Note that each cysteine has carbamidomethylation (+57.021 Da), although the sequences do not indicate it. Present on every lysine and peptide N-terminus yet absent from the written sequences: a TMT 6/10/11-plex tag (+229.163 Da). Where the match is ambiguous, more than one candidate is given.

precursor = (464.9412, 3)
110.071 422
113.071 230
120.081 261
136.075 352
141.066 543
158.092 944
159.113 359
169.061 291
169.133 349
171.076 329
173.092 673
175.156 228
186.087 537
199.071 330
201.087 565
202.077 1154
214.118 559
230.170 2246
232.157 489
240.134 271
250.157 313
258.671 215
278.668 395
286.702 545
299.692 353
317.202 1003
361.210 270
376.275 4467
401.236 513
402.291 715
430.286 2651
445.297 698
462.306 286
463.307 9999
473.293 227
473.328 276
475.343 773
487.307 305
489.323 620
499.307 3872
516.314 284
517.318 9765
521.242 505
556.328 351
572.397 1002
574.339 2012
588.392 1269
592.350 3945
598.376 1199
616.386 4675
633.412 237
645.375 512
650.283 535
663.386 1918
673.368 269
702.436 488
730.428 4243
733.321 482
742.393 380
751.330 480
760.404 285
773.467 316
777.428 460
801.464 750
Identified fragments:
* 376.28 = y1+
* 463.31 = y2+
* 232.16 = y2++
* 592.35 = y3+
* 663.39 = y4+
* 777.43 = y5+
* 317.20 = b1+
* 430.29 = b2+
* 517.32 = b3+
* 616.39 = b4+
* 730.43 = b5+
* 801.46 = b6+
* 445.30 = y2-H2O+
* 574.34 = y3-H2O+
* 645.38 = y4-H2O+
* 760.40 = y5-NH3+
* 499.31 = b3-H2O+
* 598.38 = b4-H2O+
* 402.29 = a2+
* 489.32 = a3+
* 588.39 = a4+
* 702.44 = a5+
* 773.47 = a6+
* 158.09 = int. NA-CO
* 173.09 = int. AE-CO
* 186.09 = int. NA
* 201.09 = int. AE
* 214.12 = int. VN
* 230.17 = cleaved tag
Peptide: SISVNAESK (confidence 0.99)
Modified residues: only the fixed ones | Elemental formula: C54[13C]8H107N13[15N]2O20 | Precursor error: -0.6 ppm | Intensity explained: 81% | Bond coverage: 8 of 8 | Peptide ends: one end was not made by the enzyme | Residues the ladder does not order: none

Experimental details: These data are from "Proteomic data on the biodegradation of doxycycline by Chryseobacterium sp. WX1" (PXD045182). The sample derives from Chryseobacterium sp. P567. Proteins were proteolysed with trypsin. Data were collected with HCD fragmentation on Orbitrap Exploris 480.